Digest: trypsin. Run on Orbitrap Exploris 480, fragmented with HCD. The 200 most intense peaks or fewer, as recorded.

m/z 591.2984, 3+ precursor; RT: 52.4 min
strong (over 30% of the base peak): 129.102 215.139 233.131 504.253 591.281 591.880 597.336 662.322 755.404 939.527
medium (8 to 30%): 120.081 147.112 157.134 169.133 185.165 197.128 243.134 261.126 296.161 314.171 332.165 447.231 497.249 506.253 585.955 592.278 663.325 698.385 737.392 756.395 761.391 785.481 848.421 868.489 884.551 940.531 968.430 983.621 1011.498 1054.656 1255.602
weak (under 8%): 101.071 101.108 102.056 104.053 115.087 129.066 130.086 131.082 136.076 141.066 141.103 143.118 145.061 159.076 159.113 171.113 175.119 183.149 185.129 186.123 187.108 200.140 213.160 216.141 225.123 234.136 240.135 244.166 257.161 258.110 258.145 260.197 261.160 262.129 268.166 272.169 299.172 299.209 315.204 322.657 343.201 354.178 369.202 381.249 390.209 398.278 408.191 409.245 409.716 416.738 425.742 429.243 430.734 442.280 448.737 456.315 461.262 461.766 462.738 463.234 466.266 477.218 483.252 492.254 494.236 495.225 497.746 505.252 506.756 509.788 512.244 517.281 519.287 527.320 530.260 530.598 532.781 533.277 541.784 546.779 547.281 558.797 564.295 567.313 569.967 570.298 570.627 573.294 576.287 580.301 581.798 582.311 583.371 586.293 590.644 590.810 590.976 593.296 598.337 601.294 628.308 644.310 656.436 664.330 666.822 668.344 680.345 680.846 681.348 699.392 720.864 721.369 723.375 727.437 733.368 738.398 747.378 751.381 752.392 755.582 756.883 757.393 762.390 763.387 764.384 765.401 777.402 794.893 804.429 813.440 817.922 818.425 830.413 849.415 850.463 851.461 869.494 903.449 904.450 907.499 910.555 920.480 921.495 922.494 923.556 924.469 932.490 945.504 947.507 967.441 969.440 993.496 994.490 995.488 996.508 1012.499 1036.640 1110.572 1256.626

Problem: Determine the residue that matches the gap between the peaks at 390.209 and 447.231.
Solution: The gap equals 57.022 and corresponds to glycine (G), which has a residue mass of 57.021.

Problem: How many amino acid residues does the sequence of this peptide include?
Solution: The peptide is 18 residues long.

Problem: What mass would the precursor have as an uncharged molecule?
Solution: Mass (neutral) 1770.873 Da, computed as (m/z − 1.00728) × 3.

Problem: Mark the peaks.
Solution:
175.119 → y1 +R
390.209 → y4 +GTG
447.231 → y5 +G
504.253 → y6 +G
662.322 → y8 +AS
761.391 → y9 +V
848.421 → y10 +S
995.488 → y11 +F
1255.602 → y13 +PY
628.308 → y13 2+
720.864 → y15 2+ +GK
261.126 → b2 +M[+15.9949]L
332.165 → b3 +A
517.281 → b5 +GK
777.402 → b7 +PY
924.469 → b8 +F
462.738 → b8 2+
1011.498 → b9 +S
506.253 → b9 2+
1110.572 → b10 +V
644.310 → y8-H2O
322.657 → y8-H2O 2+
830.413 → y10-H2O
747.378 → y16-H2O 2+
197.128 → b2-CH4SO
268.166 → b3-CH4SO
993.496 → b9-H2O
497.249 → b9-H2O 2+
546.779 → b10-H2O 2+
233.131 → a2
569.967 → p-CH4SO 3+
240.135 → int. SVA-H2O
257.161 → int. AGK
258.145 → int. SVA
408.191 → int. PYF
495.225 → int. PYFS
101.108 → imm K
104.053 → imm M
120.081 → imm F
136.076 → imm Y
234.136 → a2 M+1
262.129 → b2 M+1
497.746 → b9-H2O 2+ M+1
505.252 → y6 M+1
506.756 → b9 2+ M+1
547.281 → b10-H2O 2+ M+1
570.298 → p-CH4SO 3+ M+1
663.325 → y8 M+1
664.330 → y8 M+2
721.369 → y15 2+ M+1
762.390 → y9 M+1
763.387 → y9 M+2
764.384 → y9 M+3
1012.499 → b9 M+1

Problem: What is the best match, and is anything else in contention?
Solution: M[+15.9949]LAGKPYFSVASGGGTGR
Match probability: 99%
Other contenders: -
Probably mixed in: KAVVEVTPVLK, charge 2, m/z 591.88; its peaks: y1 147.112, b2 200.140, y2 260.197, b3 299.209, b4 398.278, y4 456.315, b5 527.320, y6 656.436, b7 727.437, y7 785.481, y8 884.551, b9 923.556, y9 983.621, b10 1036.640, y10 1054.656